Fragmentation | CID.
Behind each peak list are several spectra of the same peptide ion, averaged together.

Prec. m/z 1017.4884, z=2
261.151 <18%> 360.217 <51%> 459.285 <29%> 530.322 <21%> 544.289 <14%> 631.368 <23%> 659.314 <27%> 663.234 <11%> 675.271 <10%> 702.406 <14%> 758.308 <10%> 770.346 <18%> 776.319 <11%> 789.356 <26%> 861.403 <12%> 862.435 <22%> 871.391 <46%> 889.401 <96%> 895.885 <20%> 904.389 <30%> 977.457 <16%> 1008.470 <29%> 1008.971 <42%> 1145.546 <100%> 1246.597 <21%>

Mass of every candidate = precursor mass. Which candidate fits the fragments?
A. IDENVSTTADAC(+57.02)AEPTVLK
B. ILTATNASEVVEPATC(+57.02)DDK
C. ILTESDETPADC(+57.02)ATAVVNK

Final answer: C, ILTESDETPADC(+57.02)ATAVVNK.

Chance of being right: 0.99
Fragment assignments: 261.15 [y2], 360.22 [y3], 459.29 [y4], 530.32 [y5], 544.29 [b5], 631.37 [y6], 659.31 [b6], 702.41 [y7], 770.35 [b7-H2O], 789.36 [y15²⁺], 861.40 [a8], 862.44 [y8], 871.39 [b8-H2O], 889.40 [b8], 895.89 [y17-NH3²⁺], 904.39 [y17²⁺], 977.46 [y9], 1008.47 [precursor-H2O²⁺], 1008.97 [precursor-NH3²⁺], 1145.55 [y11], 1246.60 [y12]